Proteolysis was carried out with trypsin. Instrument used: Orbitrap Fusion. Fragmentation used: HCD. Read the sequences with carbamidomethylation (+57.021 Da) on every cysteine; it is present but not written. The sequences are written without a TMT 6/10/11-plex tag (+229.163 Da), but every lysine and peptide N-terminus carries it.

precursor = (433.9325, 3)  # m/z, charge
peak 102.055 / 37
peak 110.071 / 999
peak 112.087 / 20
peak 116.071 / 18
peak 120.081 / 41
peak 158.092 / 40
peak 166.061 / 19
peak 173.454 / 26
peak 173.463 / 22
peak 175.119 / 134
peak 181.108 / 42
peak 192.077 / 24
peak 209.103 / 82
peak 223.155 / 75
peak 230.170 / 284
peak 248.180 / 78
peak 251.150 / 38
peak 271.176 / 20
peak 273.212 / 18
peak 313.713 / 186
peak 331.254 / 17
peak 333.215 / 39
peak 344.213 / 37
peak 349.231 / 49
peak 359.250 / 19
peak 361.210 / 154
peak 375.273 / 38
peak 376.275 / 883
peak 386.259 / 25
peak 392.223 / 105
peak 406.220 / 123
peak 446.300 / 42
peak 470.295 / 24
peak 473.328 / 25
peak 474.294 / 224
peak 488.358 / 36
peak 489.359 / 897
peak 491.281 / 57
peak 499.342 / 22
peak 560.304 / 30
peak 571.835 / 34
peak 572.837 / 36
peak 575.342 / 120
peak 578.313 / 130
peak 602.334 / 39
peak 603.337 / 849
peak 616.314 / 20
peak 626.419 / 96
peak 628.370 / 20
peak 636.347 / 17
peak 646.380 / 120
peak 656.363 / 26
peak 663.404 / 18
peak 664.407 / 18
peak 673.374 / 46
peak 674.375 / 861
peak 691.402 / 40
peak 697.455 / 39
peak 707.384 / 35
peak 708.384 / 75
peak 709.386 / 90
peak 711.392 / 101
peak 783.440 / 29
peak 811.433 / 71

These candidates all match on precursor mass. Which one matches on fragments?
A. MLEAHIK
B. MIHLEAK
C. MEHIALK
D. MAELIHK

The answer is MLEAHIK, option A.

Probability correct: 99%
Marked peaks:
m/z 102.055: Imm-E
m/z 110.071: Imm-H
m/z 181.108: int(AH-CO)
m/z 209.103: int(AH)
m/z 223.155: int(HI-CO)
m/z 230.170: cleaved tag
m/z 251.150: int(HI)
m/z 313.713: y3 2+
m/z 333.215: a1
m/z 349.231: y4 2+
m/z 359.250: y1-NH3
m/z 361.210: b1
m/z 376.275: y1
m/z 406.220: b5 2+
m/z 446.300: a2
m/z 470.295: y6 2+
m/z 474.294: b2
m/z 489.359: y2
m/z 575.342: a3
m/z 603.337: b3
m/z 626.419: y3
m/z 646.380: a4
m/z 656.363: b4-H2O
m/z 674.375: b4
m/z 697.455: y4
m/z 783.440: a5
m/z 811.433: b5